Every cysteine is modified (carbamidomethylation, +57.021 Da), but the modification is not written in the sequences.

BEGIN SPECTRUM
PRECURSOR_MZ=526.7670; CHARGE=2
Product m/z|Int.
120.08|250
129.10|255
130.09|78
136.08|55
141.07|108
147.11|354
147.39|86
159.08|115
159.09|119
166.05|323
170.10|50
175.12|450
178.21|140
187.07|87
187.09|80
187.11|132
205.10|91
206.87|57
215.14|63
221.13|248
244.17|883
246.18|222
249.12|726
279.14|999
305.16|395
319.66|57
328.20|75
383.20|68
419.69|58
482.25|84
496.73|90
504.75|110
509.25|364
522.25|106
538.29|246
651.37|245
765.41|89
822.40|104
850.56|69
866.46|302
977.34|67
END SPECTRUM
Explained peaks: 147.11 = y1 +K, 246.18 = y2 +V, 538.29 = y4 +YE, 651.37 = y5 +L, 765.41 = y6 +N, 866.46 = y7 +T, 187.07 = b2 +AD, 129.10 = y1-18, 130.09 = y1-17, 482.25 = y8-18^2+, 159.08 = a2, 136.08 = immonium Y
Possible identities:
1) ADTNLYEVK (prob. 0.99)
Mods: none
Precursor error: +0.8 ppm
Cleavages seen: 6 of 8
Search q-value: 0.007
Measured neutral mass: 1051.519 Da
Order taken from the database: A1-D2, Y6-E7

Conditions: Organisms in this study: Spodoptera frugiperda and Trichoplusia ni. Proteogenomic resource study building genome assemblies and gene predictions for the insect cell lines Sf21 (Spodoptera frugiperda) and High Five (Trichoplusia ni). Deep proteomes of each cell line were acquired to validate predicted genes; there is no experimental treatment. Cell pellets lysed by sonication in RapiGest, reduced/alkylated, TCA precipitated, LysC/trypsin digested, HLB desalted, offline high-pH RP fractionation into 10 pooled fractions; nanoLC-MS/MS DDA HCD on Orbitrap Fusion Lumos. Experimental condition: strain: High Five; material: cells; extract: tryptic peptides, high pH reversed-phase prefractionated; method: MaxQuant Andromeda peak list, HCD FTMS. Cleavage enzyme: trypsin. Charge deconvolution was applied to those fragments whose charge was readable.